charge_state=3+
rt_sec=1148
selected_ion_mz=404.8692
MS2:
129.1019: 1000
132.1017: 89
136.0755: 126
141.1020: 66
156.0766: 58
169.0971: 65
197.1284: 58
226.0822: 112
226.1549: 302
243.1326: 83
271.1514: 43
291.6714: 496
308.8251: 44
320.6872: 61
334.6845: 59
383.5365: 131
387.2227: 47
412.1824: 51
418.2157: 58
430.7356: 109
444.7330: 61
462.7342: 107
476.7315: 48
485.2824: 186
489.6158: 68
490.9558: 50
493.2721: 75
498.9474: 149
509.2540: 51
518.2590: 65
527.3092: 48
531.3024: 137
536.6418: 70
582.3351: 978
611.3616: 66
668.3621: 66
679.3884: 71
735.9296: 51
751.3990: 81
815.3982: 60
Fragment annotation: y1 132.1017, b2 271.1514, b3 418.2157, b4 531.3024, b5 668.3621, b5^2+ 334.6845, b6 815.3982, b7^2+ 476.7315, y2-18 243.1326, b6-64 751.3990, precursor-64^3+ 383.5365
Top hit: NRFLHM[Oxidation]HEL [high]
Mods: oxidation on M6 | Formula: C53H81N17O14S | Monoisotopic mass: 1211.5870 Da | Precursor error: -1.0 ppm | Share of listed intensity explained: 15% | Cleavages seen: 7 of 8 | Organism: Homo sapiens | Observed mass: 1211.586 Da

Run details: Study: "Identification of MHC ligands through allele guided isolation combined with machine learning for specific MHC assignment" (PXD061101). Source organism: Homo sapiens. Sample details: strain: LP-1; material: cell line MHC class I immunopeptides; extract: sequential acetonitrile elution (mix). Was there a digestion step? No, the peptides were measured without protease treatment. These are HCD spectra acquired on Q Exactive.